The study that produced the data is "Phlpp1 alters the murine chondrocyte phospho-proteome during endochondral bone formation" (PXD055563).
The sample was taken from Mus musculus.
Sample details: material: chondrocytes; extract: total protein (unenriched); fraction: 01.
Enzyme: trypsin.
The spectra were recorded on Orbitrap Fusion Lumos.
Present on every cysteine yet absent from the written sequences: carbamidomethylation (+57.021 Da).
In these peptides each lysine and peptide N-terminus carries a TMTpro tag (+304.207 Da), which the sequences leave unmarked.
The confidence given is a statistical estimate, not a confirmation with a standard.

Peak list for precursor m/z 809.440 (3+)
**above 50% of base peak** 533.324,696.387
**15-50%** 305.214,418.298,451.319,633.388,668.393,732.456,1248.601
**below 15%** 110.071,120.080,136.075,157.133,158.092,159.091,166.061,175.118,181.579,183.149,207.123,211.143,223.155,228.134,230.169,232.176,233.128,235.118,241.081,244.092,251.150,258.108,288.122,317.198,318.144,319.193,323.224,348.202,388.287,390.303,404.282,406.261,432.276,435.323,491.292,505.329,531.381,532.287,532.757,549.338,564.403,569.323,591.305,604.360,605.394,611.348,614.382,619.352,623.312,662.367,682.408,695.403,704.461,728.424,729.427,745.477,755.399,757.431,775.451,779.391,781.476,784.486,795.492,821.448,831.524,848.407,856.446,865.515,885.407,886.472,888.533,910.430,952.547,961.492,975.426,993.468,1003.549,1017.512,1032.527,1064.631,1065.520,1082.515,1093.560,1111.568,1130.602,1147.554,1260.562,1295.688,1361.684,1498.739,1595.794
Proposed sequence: TVQVVPHITDAIQEWVMR (confidence 90%)
Molecular formula: C103[13C]7H177N27[15N]2O30S
Calculated monoisotopic mass: 2425.3112 Da
Share of listed intensity explained: 41%
Protein match: CTP synthase 1 (Ctps1, P70698)
Protein positions: 110-127
Protein's organism: Mus musculus
Neutral mass: 2425.298 Da
Order taken from the database: Q13-E14, W15-M17
Labelled peaks: 110.071 imm(H); 158.092 y1-NH3; 159.091 imm(W); 175.118 y1; 305.214 whole tag; 348.202 internal PHI; 406.261 b1; 505.329 b2; 533.324 b7^2; 591.305 y4; 605.394 a3; 633.388 b3; 704.461 a4; 732.456 b4; 831.524 b5; 848.407 y6; 961.492 y7; 1032.527 y8; 1147.554 y9; 1248.601 y10; 1361.684 y11; 1498.739 y12; 1595.794 y13